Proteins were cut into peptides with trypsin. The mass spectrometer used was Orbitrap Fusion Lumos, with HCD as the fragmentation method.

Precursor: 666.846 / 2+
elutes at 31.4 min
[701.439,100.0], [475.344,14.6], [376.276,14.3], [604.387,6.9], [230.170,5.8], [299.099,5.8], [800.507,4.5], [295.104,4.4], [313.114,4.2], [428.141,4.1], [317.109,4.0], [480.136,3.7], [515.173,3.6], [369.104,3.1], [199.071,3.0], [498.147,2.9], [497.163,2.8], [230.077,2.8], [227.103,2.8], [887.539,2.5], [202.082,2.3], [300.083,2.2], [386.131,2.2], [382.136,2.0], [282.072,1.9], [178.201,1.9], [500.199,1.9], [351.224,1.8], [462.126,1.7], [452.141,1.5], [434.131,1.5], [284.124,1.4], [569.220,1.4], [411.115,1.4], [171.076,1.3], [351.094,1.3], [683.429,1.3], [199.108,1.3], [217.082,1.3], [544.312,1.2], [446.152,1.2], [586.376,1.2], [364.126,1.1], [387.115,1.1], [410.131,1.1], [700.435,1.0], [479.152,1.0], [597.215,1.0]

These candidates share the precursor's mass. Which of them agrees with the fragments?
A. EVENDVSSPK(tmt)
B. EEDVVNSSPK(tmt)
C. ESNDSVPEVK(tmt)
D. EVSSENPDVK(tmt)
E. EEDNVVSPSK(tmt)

Selected: C, ESNDSVPEVK(tmt). Matched b and y ion counts: 1 for A, 1 for B, 8 for C, 2 for D and 1 for E.

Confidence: 0.99
Assigned peaks: 376.276 y1; 475.344 y2; 604.387 y3; 701.439 y4; 800.507 y5; 887.539 y6; 217.082 b2; 446.152 b4; 586.376 y3-18; 683.429 y4-18; 199.071 b2-18; 313.114 b3-18; 428.141 b4-18; 515.173 b5-18; 199.108 internal PE-28; 202.082 internal SN; 227.103 internal PE; 230.077 internal ND; 299.099 internal SND-18; 317.109 internal SND; 230.170 tag ion